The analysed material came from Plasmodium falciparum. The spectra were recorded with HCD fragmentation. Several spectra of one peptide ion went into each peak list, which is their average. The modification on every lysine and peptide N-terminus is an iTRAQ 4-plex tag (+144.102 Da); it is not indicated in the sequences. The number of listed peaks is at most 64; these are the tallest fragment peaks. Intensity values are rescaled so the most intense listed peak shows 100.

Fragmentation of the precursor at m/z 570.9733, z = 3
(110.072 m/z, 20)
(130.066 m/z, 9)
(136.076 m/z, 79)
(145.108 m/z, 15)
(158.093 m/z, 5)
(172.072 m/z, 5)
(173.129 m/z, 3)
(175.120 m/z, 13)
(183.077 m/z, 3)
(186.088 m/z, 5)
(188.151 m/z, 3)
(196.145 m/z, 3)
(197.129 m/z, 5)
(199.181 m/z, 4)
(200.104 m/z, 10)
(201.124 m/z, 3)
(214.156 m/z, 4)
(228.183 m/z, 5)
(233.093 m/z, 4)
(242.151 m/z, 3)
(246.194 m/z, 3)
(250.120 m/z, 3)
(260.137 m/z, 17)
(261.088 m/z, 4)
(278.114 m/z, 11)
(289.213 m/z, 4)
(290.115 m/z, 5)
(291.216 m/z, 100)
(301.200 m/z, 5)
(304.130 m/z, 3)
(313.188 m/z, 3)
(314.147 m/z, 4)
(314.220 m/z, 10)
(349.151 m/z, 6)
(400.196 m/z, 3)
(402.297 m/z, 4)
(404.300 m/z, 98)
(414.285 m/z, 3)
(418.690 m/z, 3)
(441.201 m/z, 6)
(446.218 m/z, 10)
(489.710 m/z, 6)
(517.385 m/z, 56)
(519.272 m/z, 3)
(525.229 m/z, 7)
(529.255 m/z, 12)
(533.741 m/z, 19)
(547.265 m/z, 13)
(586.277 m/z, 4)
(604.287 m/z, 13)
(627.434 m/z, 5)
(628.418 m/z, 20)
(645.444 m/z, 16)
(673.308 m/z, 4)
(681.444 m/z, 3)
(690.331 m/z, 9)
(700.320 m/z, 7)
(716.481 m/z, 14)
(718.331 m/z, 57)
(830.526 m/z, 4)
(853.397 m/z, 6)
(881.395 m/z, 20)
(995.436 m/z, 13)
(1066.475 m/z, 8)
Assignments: 291.216: y1 +K | 404.300: y2 +L | 517.385: y3 +L | 645.444: y4 +Q | 716.481: y5 +A | 830.526: y6 +N | 260.137: b1 +D | 446.218: b2 +W | 547.265: b3 +T | 604.287: b4 +G | 718.331: b5 +N | 881.395: b6 +Y | 995.436: b7 +N | 1066.475: b8 +A | 627.434: y4-H2O | 628.418: y4-NH3 | 529.255: b3-H2O | 586.277: b4-H2O | 700.320: b5-H2O | 519.272: a3 | 690.331: a5 | 853.397: a6 | 158.093: NA-CO internal | 172.072: GN internal | 186.088: NA internal | 200.104: AQ internal | 214.156: QL-CO internal | 242.151: QL internal | 250.120: NY-CO internal | 278.114: NY internal | 313.188: AQL internal | 314.147: NAQ internal | 349.151: YNA internal | 136.076: immonium Y | 145.108: intact tag
Likeliest peptide: DWTGNYNAQLLK
Reliability: confident, 99%
Not ruled out: none
PTMs: only the fixed ones | Elemental formula: C72[13C]6H119N19[15N]2O22 | Residues the ladder does not order: none